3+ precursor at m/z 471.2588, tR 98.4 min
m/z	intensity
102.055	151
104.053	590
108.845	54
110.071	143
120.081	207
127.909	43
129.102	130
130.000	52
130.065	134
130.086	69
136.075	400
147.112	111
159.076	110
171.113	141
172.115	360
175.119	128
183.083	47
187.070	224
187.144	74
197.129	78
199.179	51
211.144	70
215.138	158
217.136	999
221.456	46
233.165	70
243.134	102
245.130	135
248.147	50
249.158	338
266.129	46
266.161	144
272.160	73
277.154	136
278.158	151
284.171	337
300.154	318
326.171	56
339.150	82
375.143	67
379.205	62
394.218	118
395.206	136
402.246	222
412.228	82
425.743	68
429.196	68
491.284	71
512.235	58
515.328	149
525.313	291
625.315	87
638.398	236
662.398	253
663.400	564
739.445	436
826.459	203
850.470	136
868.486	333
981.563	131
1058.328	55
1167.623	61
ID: MLGEIETLLQHK
Certainty: 0.99
Modifications: none
Elemental formula: C62H106N16O19S
Theoretical neutral mass: 1410.7541 Da
Backbone bonds with an ion: 9 of 11
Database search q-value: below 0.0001
Taxon: Bacillus atrophaeus
Residues the ladder does not order: M1-L2, G3-E4
Fragment annotation: {"a2": 217.14, "imm. M": 104.05, "y6": 739.45, "y2": 284.17, "y7": 868.49, "internal-LGE": 300.15, "y4": 525.31, "y5": 638.40, "internal-GE": 187.07, "internal-TL": 215.14, "imm. E": 102.06, "y2-H2O": 266.16, "imm. H": 110.07, "internal-LG": 171.11, "y7-H2O": 850.47, "y3-NH3": 395.21, "b2": 245.13, "y8": 981.56, "y1-H2O": 129.10, "y3-H2O": 394.22, "y1": 147.11, "internal-GE-CO": 159.08, "internal-EI": 243.13, "y3": 412.23, "internal-TL-H2O": 197.13, "internal-TL-CO": 187.14, "y8++": 491.28, "y1-NH3": 130.09, "y7-H2O++": 425.74, "internal-GEIE": 429.20, "internal-LQH": 379.21, "y10": 1167.62}

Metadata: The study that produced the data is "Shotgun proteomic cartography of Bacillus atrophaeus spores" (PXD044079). Species sampled: Bacillus atrophaeus ATCC 9372. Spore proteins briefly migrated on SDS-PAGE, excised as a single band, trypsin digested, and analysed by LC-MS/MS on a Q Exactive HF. The sample: strain: ATCC 9372; material: spores; extract: SDS-PAGE single band, trypsin digest. The enzyme used for digestion was trypsin. Spectra from Q Exactive HF.